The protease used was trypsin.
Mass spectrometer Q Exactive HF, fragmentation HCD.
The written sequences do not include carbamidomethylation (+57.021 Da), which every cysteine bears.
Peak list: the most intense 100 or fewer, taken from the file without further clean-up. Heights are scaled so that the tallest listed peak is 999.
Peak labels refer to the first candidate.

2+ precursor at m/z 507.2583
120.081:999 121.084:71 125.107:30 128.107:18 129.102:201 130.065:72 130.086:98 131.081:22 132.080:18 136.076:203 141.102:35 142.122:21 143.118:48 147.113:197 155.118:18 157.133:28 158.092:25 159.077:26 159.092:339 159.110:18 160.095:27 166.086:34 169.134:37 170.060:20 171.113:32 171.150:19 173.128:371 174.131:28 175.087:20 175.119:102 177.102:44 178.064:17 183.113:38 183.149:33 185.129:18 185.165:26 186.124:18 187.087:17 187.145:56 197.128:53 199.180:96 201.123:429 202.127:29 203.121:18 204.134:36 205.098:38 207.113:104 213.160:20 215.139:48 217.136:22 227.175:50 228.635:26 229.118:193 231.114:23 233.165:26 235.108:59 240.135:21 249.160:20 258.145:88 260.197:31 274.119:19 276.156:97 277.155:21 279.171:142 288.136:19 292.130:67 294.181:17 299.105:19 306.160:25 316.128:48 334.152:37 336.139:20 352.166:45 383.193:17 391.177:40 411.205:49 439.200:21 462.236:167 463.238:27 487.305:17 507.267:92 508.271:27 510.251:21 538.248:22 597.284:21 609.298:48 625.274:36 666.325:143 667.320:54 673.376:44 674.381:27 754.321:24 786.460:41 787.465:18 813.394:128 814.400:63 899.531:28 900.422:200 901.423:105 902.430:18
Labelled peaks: 120.081 -> Imm-F, 121.084 -> Imm-F M+1, 129.102 -> y1-H2O+, 130.086 -> y1-NH3+, 147.113 -> y1+, 159.092 -> Imm-W, 160.095 -> Imm-W M+1, 173.128 -> a2+, 174.131 -> a2+ M+1, 177.102 -> int FG-CO, 183.113 -> b2-H2O+, 201.123 -> b2+, 202.127 -> b2+ M+1, 205.098 -> int FG, 207.113 -> int SF-CO, 235.108 -> int SF, 258.145 -> y2-H2O+, 274.119 -> int SFG-H2O, 276.156 -> y2+, 288.136 -> int WE-CO, 292.130 -> int SFG, 306.160 -> int FW-CO, 316.128 -> int WE, 334.152 -> int FW, 352.166 -> int FGF, 391.177 -> int GFW, 439.200 -> int SFGF, 462.236 -> y3+, 463.238 -> y3+ M+1, 538.248 -> int FGFW, 609.298 -> y4+, 666.325 -> y5+, 813.394 -> y6+, 814.400 -> y6+ M+1, 900.422 -> y7+, 901.423 -> y7+ M+1, 902.430 -> y7+ M+2
Peptide call: ISFGFWEK (0.99)
Modified residues: none
Chemical formula: C51H68N10O12
Error: +0.2 ppm
Share of listed intensity explained: 65%
Backbone bonds with an ion: 7 of 7
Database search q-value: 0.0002
Order not fixed by the main ion series: none